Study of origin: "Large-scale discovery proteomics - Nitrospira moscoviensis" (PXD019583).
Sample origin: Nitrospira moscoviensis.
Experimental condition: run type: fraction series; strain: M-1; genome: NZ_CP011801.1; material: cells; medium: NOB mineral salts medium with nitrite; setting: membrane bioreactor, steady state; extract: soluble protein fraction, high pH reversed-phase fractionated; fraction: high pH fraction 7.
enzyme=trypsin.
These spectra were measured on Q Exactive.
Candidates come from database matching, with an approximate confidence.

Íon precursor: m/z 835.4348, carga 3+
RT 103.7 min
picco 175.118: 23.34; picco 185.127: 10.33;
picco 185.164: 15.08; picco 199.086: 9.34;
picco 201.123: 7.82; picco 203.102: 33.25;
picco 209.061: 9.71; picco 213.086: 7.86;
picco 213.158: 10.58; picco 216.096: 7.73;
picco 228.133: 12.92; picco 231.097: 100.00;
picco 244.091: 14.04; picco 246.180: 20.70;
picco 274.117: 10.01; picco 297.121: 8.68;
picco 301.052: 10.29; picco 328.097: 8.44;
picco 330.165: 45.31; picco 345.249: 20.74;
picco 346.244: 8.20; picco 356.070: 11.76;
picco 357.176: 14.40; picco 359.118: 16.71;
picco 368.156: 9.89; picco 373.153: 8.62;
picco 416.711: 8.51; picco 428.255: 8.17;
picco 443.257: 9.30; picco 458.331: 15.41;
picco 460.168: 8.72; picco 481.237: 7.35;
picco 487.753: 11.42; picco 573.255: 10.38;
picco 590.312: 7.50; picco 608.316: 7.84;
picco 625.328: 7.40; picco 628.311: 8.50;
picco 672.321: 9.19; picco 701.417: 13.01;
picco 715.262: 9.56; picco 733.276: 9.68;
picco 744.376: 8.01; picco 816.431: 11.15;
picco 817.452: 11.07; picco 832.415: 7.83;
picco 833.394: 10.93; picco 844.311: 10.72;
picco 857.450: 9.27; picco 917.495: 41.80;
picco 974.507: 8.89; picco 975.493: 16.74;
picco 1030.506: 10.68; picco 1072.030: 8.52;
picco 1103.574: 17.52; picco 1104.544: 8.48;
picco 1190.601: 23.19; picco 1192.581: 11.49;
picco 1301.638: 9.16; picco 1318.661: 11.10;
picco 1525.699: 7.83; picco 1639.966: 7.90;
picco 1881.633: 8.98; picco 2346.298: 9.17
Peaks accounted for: 246.180 y2, 345.249 y3, 458.331 y4, 701.417 y6, 816.431 y7, 917.495 y8, 1103.574 y9, 1190.601 y10, 1318.661 y11, 231.097 b2, 330.165 b3, 590.312 b5, 832.415 b8, 1301.638 y11-NH3, 213.086 b2-H2O, 203.102 a2, 185.127 internal AL, 185.164 internal VL-CO, 213.158 internal VL, 216.096 internal QS, 228.133 internal VQ, 244.091 internal NE, 274.117 internal SW, 357.176 internal NEI, 359.118 internal DNE, 460.168 internal TDNE
Leading candidate: TEVLFNGAAALVQSWTDNEIVVK
Confidence: near certain, 99%
Modifications: none | Chemical formula: C113H178N28O36 | Precursor error: -5.3 ppm | Matched intensity: 58% | Cleavages seen: 13 of 22 | Source protein: IPT/TIG domain-containing protein (NITMOv2_2480, A0A0K2GD69) | Position in protein: 469-491 | Species: Nitrospira moscoviensis